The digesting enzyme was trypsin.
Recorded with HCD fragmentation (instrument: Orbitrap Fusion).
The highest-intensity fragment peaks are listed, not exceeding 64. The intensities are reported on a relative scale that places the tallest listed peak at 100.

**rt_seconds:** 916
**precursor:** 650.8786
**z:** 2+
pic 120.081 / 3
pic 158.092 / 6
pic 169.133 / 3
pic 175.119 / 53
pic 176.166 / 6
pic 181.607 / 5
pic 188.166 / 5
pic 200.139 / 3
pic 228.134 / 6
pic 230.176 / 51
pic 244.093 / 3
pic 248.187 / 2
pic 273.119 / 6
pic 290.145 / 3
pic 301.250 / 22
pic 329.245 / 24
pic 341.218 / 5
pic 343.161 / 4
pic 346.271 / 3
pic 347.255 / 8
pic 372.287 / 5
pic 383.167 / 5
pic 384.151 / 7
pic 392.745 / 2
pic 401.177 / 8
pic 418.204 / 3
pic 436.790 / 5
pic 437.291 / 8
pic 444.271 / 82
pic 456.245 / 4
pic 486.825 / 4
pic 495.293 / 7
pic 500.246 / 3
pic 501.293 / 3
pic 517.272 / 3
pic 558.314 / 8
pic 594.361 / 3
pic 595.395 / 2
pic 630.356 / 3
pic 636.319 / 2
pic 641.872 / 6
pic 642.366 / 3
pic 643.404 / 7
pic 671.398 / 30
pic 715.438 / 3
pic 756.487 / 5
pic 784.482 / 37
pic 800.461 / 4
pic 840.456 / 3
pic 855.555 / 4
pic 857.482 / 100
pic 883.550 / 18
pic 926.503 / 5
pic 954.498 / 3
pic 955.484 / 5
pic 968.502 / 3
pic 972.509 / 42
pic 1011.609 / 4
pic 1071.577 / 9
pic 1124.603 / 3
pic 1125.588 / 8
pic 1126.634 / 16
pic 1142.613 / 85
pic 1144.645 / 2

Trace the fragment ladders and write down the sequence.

For precursor m/z 650.8786 and charge 2+: neutral mass 1299.743 Da.

y ladder, read from the C-terminal end, beginning with water plus a proton (19.018):
y1 175.119: +156.101 = R
y2 290.145: +115.026 = D
y3 418.204: +128.059 = Q
y4 517.272: +99.068 = V
y5 630.356: +113.084 = L/I
y7 800.461: +170.105 = tentatively A + V, or G + L/I, order unknown
y8 857.482: +57.021 = G
y9 972.509: +115.027 = tentatively D
Going from the last y ion to the whole peptide (MH+): 328.24 = V with the terminal +229.16

Beginning at a proton (1.007), read the b ions from the N-terminus:
b1 329.245: +328.238 = V with the terminal +229.16
b2 444.271: +115.026 = tentatively D
b3 501.293: +57.022 = G
b4 558.314: +57.021 = G
b5 671.398: +113.084 = L/I
b6 784.482: +113.084 = L/I
b7 883.550: +99.068 = V
b8 1011.609: +128.059 = Q
b9 1126.634: +115.025 = D
Whole peptide (MH+, less water) minus the last b ion: 156.11 = R

These steps get as far as (+229.16)-V{115.026}GGLLVQDR, leaving the gaps open. Mass does not tell L from I, so L stands for either.

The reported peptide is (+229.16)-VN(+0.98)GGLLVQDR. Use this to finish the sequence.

Gap 115.026 -> N(+0.98) (115.027)
The whole peptide comes to 1299.735 Da, against 1299.743 measured.

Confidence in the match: 99%
Peak assignments: 158.092 -> y1-NH3+, 175.119 -> y1+, 200.139 -> internal-VQ-CO, 228.134 -> internal-VQ, 244.093 -> internal-QD, 273.119 -> y2-NH3+, 290.145 -> y2+, 301.250 -> a1+, 329.245 -> b1+, 341.218 -> internal-LVQ, 343.161 -> internal-VQD, 401.177 -> y3-NH3+, 418.204 -> y3+, 444.271 -> b2+, 456.245 -> internal-LVQD, 500.246 -> y4-NH3+, 501.293 -> b3+, 517.272 -> y4+, 558.314 -> b4+, 630.356 -> y5+, 641.872 -> p-H2O++, 642.366 -> p-NH3++, 643.404 -> a5+, 671.398 -> b5+, 756.487 -> a6+, 784.482 -> b6+, 800.461 -> y7+, 840.456 -> y8-NH3+, 855.555 -> a7+, 857.482 -> y8+, 883.550 -> b7+, 954.498 -> y9-H2O+, 955.484 -> y9-NH3+, 972.509 -> y9+, 1011.609 -> b8+, 1126.634 -> b9+